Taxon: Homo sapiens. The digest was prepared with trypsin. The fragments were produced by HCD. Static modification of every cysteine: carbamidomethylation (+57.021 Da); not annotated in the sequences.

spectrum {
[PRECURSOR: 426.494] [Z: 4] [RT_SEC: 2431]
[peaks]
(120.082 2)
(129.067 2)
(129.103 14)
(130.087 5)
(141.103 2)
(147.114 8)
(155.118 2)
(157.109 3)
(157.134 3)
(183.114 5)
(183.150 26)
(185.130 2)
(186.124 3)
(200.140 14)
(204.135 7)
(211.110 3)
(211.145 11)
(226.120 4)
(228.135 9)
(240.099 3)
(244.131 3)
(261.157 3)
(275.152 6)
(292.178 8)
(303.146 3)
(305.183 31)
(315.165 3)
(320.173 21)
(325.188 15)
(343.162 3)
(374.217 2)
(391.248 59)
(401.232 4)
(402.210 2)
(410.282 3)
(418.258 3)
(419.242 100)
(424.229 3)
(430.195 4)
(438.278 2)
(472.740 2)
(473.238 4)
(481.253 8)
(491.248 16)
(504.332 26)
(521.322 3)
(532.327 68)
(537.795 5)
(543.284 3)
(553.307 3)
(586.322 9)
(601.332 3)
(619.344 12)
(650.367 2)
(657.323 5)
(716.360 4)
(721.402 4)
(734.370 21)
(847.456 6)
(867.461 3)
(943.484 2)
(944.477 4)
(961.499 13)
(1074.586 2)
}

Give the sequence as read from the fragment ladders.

The neutral mass of the precursor (m/z 426.494, 4+) is 1701.947 Da.

y ladder as read from the C-terminus, with water plus a proton (19.018) as the base:
y1 147.114: +128.096 = K
y2 204.135: +57.021 = G
y3 305.183: +101.048 = T
y? 491.248: +186.065 = a gap (could be W, or A + D, or E + G, in either order)
y? 619.344: +128.096 = K
y? 734.370: +115.026 = D
y? 847.456: +113.086 = L/I
y? 961.499: +114.043 = N
y? 1074.586: +113.087 = L/I
MH+ exceeds the last y ion by 628.37, corresponding to unidentified residues

b series, read from the N-terminus, beginning at a proton (1.007):
b2 320.173: +319.166 = a gap (could be R + Y, in either order)
b3 419.242: +99.069 = V
b4 532.327: +113.085 = L/I

Given the precursor mass, the b ion at 532.327 and the y ion at 1074.586 break bonds that are 97.05 apart: P

Partial sequence: [319.166]VLPLNLDK[186.065]TGK. Each L may be isoleucine.

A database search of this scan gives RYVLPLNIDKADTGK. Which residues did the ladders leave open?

RY weighs 319.164, for the gap of 319.166.
AD weighs 186.064, for the gap of 186.065.
Whole peptide: calculated 1701.941 Da, measured 1701.947.

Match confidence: confident
Fragment matches: 129.103 y1-H2O, 130.087 y1-NH3, 147.114 y1, 183.150 int(LP-CO), 186.124 y2-H2O, 200.140 int(KA), 204.135 y2, 211.145 int(LP), 228.135 int(LN), 244.131 int(DK), 292.178 a2, 303.146 b2-NH3, 305.183 y3, 315.165 int(DKA), 320.173 b2, 325.188 int(PLN), 343.162 int(NID), 391.248 a3, 401.232 b3-H2O, 419.242 b3, 424.229 y8²⁺, 430.195 int(DKAD), 472.740 y9-NH3²⁺, 473.238 y5-H2O, 481.253 y9²⁺, 491.248 y5, 504.332 a4, 532.327 b4, 537.795 y10²⁺, 586.322 y11²⁺, 601.332 y6-H2O, 619.344 y6, 716.360 y7-H2O, 734.370 y7, 847.456 y8, 943.484 y9-H2O, 944.477 y9-NH3, 961.499 y9, 1074.586 y10